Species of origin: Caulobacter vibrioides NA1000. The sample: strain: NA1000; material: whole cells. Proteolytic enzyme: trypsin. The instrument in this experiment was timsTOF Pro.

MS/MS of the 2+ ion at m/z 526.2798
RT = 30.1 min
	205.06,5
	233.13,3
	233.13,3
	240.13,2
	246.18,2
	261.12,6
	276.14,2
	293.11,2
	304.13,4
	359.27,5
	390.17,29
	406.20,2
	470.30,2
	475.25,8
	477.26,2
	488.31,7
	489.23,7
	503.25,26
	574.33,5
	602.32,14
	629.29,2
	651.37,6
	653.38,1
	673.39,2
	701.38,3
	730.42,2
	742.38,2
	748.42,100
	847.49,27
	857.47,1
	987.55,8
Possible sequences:
- GM(+15.99)VPYEIVK, probability 0.99
Modifications: oxidation on M2
Mass error: +2.9 ppm
Protein match: Chaperone protein DnaK (dnaK, P20442)
Location: 87-95
Order taken from the database: G1-M2, V8-K9
Fragment ions: 246.18 [y2], 359.27 [y3], 488.31 [y4], 651.37 [y5], 748.42 [y6], 847.49 [y7], 205.06 [b2], 304.13 [b3], 470.30 [y4-H2O], 730.42 [y6-H2O], 240.13 [b3-CH4SO], 629.29 [b6-CH4SO], 742.38 [b7-CH4SO], 276.14 [a3], 233.13 [int(PY-CO)], 261.12 [int(PY)], 390.17 [int(PYE)], 406.20 [int(YEI)], 489.23 [int(VPYE)], 503.25 [int(PYEI)], 602.32 [int(PYEIV)]